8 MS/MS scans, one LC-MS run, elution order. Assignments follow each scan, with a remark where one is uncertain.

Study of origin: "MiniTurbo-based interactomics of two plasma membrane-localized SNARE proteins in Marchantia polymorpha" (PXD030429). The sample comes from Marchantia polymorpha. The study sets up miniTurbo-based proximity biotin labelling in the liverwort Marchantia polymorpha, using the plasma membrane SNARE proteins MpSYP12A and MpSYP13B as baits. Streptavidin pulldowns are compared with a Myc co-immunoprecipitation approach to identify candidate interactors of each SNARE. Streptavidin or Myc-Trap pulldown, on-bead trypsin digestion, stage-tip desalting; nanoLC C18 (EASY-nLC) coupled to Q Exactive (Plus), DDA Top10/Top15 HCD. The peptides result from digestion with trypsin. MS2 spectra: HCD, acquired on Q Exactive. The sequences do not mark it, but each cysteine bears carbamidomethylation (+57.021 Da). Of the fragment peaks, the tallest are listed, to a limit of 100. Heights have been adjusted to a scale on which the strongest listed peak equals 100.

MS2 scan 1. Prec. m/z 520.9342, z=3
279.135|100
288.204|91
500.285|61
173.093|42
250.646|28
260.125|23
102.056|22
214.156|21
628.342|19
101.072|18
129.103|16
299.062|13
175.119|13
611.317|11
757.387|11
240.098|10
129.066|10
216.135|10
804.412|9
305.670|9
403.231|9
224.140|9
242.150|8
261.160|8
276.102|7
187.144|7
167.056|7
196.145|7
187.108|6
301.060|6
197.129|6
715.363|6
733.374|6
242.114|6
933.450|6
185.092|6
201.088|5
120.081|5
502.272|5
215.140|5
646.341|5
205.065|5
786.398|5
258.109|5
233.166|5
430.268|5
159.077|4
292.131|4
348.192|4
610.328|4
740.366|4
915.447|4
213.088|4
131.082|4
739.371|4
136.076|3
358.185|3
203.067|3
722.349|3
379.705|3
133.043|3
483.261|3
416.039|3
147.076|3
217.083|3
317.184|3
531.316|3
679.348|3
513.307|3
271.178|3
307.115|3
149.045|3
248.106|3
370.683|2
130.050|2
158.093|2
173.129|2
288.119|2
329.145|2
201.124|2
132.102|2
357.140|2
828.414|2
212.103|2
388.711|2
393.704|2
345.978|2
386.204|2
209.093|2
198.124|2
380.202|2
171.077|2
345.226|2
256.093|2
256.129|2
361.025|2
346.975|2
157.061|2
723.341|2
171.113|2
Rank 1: SKTLTDSAEQPDLR (98%)
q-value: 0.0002
Neutral mass: 1559.781 Da
What each peak is:
m/z 288.20: y2
m/z 500.29: y4
m/z 173.09: internal-AE-CO
m/z 250.65: y4^2+
m/z 102.06: imm. E
m/z 628.34: y5
m/z 101.07: imm. Q
m/z 175.12: y1
m/z 611.32: y5-NH3
m/z 757.39: y6
m/z 240.10: internal-EQ-H2O
m/z 216.14: b2
m/z 804.41: b8
m/z 305.67: y5-H2O^2+
m/z 403.23: y3
m/z 187.14: internal-TL-CO
m/z 197.13: internal-TL-H2O
m/z 715.36: b7-H2O
m/z 733.37: b7
m/z 933.45: b9
m/z 185.09: internal-PD-CO
m/z 201.09: internal-AE
m/z 215.14: internal-TL
m/z 646.34: b6
m/z 786.40: b8-H2O
m/z 258.11: internal-EQ
m/z 430.27: b4
m/z 159.08: internal-SA
m/z 610.33: y5-H2O
m/z 740.37: y6-NH3
m/z 915.45: y8
m/z 213.09: internal-PD
m/z 131.08: internal-SA-CO
m/z 739.37: y6-H2O
m/z 358.19: b7-H2O^2+
m/z 203.07: internal-DS
m/z 483.26: y4-NH3
m/z 217.08: internal-TD
m/z 317.18: b3
m/z 531.32: b5
m/z 513.31: b5-H2O
m/z 271.18: y2-NH3
m/z 370.68: y6-NH3^2+
m/z 158.09: y1-NH3
m/z 288.12: internal-SAE
m/z 329.15: internal-AEQ
m/z 393.70: b8-H2O^2+
m/z 386.20: y3-NH3
m/z 198.12: b2-H2O

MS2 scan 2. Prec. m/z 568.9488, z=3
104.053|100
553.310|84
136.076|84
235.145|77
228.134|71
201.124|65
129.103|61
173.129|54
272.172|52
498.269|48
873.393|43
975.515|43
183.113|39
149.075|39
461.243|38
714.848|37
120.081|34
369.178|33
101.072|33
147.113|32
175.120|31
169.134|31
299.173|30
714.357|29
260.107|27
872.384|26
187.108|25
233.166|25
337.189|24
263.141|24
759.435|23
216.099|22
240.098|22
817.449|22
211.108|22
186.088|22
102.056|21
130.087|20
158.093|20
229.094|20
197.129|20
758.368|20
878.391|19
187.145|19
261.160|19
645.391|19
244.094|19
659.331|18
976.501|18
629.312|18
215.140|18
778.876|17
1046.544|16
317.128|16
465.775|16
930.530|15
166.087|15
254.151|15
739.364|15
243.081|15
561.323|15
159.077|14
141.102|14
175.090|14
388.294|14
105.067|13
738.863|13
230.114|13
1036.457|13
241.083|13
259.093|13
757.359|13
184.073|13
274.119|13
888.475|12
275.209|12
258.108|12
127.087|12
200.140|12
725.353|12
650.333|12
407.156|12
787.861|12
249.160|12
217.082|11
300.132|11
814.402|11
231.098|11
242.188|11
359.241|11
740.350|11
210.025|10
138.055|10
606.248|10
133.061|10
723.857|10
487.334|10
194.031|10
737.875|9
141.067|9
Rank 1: MQQEEELNTDKALR (65%); another sequence or form (35%)
Neutral mass: 1703.825 Da
What each peak is:
m/z 104.05: imm. M
m/z 714.85: y12-NH3^2+
m/z 101.07: imm. Q
m/z 175.12: y1
m/z 714.36: y12-H2O^2+
m/z 260.11: b2
m/z 817.45: y7
m/z 102.06: imm. E
m/z 158.09: y1-NH3
m/z 659.33: y11^2+
m/z 778.88: y13-NH3^2+
m/z 465.78: y8^2+
m/z 930.53: y8
m/z 243.08: b2-NH3
m/z 757.36: b13-NH3^2+
m/z 650.33: y11-H2O^2+
m/z 359.24: y3
m/z 487.33: y4

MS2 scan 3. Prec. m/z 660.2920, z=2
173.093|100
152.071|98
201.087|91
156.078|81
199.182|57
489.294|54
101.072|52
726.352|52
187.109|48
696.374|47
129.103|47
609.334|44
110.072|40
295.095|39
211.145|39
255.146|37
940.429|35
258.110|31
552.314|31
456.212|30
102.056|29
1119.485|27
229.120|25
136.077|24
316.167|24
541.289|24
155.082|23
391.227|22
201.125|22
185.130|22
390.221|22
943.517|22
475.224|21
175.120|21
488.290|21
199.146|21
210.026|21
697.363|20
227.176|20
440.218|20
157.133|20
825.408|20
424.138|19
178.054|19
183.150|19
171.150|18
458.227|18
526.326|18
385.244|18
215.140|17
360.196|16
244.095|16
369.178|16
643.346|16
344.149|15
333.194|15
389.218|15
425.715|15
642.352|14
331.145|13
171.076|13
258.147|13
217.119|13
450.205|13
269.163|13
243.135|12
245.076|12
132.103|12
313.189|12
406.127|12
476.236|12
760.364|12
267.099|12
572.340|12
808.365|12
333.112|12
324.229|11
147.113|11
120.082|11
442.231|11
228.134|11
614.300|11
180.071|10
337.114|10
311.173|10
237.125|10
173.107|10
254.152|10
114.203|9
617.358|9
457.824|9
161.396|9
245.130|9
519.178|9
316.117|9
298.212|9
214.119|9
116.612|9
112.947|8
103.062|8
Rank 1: unidentified
Neutral mass: 1318.569 Da

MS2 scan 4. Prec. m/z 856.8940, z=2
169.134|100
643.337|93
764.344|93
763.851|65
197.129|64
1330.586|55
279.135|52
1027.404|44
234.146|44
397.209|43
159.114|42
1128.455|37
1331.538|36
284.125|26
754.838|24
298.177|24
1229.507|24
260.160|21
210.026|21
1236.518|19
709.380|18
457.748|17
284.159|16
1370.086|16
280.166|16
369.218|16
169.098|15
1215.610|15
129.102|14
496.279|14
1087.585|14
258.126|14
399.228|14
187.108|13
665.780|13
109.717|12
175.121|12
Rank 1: SVPVTTTGCAQDFDSK (90%)
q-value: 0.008
Neutral mass: 1711.773 Da
What each peak is:
m/z 763.85: y14^2+
m/z 1027.40: y9
m/z 234.15: y2
m/z 159.11: a2
m/z 1128.46: y10
m/z 754.84: y14-H2O^2+
m/z 298.18: internal-PVT
m/z 1229.51: y11
m/z 284.16: b3
m/z 280.17: internal-PVT-H2O
m/z 169.10: b2-H2O
m/z 129.10: y1-H2O
m/z 187.11: b2
m/z 665.78: y12^2+

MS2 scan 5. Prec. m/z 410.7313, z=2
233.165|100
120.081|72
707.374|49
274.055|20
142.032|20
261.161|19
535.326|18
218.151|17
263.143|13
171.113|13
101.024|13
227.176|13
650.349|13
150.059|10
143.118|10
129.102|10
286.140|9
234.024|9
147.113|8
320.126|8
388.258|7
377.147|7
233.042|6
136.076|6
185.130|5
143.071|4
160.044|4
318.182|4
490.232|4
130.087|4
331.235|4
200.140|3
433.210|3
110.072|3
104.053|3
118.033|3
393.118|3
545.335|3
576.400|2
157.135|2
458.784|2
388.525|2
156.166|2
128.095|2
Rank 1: LGDFGLAK (98%)
Neutral mass: 819.448 Da
What each peak is:
m/z 120.08: imm. F
m/z 707.37: y7
m/z 535.33: y5
m/z 218.15: y2
m/z 171.11: b2
m/z 650.35: y6
m/z 143.12: a2
m/z 129.10: y1-H2O
m/z 286.14: b3
m/z 147.11: y1
m/z 320.13: internal-GDF
m/z 388.26: y4
m/z 377.15: internal-GDFG
m/z 185.13: internal-LA
m/z 318.18: internal-FGL
m/z 490.23: b5
m/z 130.09: y1-NH3
m/z 331.24: y3
m/z 200.14: y2-H2O
m/z 433.21: b4
m/z 157.14: internal-LA-CO

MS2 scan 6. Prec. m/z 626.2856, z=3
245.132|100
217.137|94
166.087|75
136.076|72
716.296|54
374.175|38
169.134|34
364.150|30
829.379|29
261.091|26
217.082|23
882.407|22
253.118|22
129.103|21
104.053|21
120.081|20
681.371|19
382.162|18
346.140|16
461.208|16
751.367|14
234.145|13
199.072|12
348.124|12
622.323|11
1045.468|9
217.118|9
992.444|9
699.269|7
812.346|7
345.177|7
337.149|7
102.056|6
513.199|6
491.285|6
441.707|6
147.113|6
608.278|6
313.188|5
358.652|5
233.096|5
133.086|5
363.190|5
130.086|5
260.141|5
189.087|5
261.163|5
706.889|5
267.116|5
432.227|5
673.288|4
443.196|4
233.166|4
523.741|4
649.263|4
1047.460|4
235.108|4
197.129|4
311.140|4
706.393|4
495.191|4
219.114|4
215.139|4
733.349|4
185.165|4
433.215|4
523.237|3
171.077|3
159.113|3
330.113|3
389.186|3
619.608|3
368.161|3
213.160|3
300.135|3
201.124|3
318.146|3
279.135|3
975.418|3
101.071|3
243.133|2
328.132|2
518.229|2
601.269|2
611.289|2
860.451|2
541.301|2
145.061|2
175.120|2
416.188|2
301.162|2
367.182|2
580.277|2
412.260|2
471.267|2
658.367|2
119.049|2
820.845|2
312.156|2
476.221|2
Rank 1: no reliable match
Neutral mass: 1875.835 Da

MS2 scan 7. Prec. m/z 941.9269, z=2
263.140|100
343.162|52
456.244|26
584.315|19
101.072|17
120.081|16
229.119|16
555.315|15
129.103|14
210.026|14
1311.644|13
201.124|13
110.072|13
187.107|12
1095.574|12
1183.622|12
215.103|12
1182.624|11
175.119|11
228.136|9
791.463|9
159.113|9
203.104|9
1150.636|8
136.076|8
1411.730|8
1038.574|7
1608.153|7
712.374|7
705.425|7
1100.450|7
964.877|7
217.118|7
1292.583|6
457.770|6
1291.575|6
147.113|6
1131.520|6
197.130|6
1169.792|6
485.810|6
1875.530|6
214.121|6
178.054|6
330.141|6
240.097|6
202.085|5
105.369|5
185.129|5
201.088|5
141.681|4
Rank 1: unidentified
Neutral mass: 1881.839 Da

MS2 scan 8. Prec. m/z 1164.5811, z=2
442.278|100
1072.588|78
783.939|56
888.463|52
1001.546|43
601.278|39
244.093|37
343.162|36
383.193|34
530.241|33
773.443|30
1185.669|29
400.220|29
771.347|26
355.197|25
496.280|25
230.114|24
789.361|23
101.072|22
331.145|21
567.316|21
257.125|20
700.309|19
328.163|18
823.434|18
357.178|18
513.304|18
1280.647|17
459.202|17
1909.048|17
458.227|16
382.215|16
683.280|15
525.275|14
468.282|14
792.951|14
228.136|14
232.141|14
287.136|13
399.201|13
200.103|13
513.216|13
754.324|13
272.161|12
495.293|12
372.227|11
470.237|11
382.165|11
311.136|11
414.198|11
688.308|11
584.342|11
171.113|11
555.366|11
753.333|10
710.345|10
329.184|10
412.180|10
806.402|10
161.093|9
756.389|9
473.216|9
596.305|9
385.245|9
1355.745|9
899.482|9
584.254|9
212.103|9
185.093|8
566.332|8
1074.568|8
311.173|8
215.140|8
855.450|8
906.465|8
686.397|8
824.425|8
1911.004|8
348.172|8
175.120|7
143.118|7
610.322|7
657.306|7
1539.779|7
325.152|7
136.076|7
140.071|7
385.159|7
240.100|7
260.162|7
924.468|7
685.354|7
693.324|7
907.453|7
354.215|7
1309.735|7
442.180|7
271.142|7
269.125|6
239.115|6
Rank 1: MAQQAASTPADQLANLTLNEVAA (90%)
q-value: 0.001
Neutral mass: 2327.148 Da
What each peak is:
m/z 601.28: b6
m/z 530.24: b5
m/z 771.35: b8-H2O
m/z 789.36: b8
m/z 101.07: imm. Q
m/z 331.15: b3
m/z 459.20: b4
m/z 513.22: b5-NH3
m/z 688.31: b7
m/z 161.09: y2
m/z 584.25: b6-NH3
m/z 260.16: y3
m/z 442.18: b4-NH3